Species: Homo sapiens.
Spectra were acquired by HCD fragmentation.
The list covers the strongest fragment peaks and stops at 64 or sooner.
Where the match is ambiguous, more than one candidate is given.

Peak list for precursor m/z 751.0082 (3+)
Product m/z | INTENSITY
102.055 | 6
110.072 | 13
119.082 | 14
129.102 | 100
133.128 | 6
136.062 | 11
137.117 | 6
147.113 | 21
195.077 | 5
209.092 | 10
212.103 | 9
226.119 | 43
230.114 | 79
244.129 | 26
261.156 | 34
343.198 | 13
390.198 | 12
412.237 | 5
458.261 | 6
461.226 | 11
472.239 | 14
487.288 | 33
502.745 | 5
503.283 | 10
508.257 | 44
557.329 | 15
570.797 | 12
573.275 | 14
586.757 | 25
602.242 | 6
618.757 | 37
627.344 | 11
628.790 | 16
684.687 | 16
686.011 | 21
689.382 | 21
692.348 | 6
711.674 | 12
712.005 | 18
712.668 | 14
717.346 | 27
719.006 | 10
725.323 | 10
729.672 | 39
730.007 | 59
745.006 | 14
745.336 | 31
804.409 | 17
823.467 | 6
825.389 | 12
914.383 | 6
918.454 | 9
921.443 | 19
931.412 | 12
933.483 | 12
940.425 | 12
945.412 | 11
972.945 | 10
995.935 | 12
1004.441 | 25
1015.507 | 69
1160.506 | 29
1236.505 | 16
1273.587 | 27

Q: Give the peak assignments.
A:
mz,ion
147.113,y1
261.156,y2
390.198,y3
503.283,y4
689.382,y6
804.409,y7
918.454,y8
1015.507,y9
508.257,y9 2+
825.389,y14 2+
1004.441,y17 2+
712.668,y18 3+
244.129,b2
602.242,b5
1236.505,b10
618.757,b10 2+
931.412,b16 2+
995.935,b17 2+
129.102,y1-H2O
226.119,b2-H2O
729.672,p-CH4SO 3+
745.006,p-H2O 3+
745.336,p-NH3 3+
102.055,imm(E)
730.007,p-CH4SO 3+ 13C

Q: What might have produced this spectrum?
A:
#1 DKENDKTEEM[+15.9949]PNDSVLENK (confidence 99%)